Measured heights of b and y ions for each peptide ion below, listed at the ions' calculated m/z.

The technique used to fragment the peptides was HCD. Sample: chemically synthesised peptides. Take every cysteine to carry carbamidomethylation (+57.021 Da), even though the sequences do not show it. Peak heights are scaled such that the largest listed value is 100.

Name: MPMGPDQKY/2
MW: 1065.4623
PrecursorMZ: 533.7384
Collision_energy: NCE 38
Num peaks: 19
182.081 36 y1
229.101 90 b2
310.176 62 y2
325.661 9 y5++
354.172 4 y6++
360.141 55 b3
417.162 29 b4
419.692 3 y7++
438.235 33 y3
468.218 40 y8++
514.215 2 b5
553.262 11 y4
629.242 20 b6
650.314 37 y5
707.336 100 y6
757.301 6 b7
838.376 64 y7
885.396 2 b8
935.429 43 y8

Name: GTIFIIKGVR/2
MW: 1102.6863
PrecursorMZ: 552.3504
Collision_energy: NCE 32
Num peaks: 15
159.076 8 b2
175.119 26 y1
272.160 14 b3
286.698 7 y5++
331.209 26 y3
343.240 9 y6++
416.774 49 y7++
419.229 20 b4
459.304 35 y4
473.316 19 y8++
532.313 7 b5
572.388 87 y5
685.472 90 y6
832.540 100 y7
945.624 17 y8

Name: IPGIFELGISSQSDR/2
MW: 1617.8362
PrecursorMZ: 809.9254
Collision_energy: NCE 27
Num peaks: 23
175.119 6 y1
211.144 5 b2
268.166 18 b3
377.178 2 y3
381.250 14 b4
505.237 2 y4
528.318 6 b5
592.269 6 y5
657.361 14 b6
679.301 19 y6
753.383 100 y14++
770.445 9 b7
792.385 9 y7
827.466 7 b8
849.406 41 y8
940.550 5 b9
962.490 19 y9
1091.533 18 y10
1238.601 37 y11
1351.685 2 y12
1408.707 12 y13
1444.732 2 b14
1505.759 3 y14